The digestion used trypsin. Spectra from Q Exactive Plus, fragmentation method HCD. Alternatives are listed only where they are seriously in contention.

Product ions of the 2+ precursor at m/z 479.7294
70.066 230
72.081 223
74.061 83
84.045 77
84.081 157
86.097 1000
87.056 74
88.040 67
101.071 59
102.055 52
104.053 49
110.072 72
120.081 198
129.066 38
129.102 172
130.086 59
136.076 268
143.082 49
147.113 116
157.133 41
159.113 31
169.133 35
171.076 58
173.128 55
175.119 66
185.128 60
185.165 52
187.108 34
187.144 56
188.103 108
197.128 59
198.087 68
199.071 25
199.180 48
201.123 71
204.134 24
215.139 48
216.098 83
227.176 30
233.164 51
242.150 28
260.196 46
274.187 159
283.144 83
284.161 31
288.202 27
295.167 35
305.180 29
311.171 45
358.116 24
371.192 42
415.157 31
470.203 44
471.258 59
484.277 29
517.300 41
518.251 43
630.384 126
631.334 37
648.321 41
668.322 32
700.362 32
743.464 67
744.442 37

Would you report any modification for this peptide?
No, nothing to report.

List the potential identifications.
YFDIDTGK
P(correct): 0.99
Close rivals: none in contention

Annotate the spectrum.
  86.097 immonium L/I
  136.076 immonium Y
  120.081 immonium F
  129.102 y1-H2O
  84.081 immonium K-NH3
  147.113 y1
  74.061 immonium T
  283.144 a2
  88.040 immonium D
  130.086 y1-NH3
  648.321 y6
  187.108 y2-NH3
  305.180 y3
  204.134 y2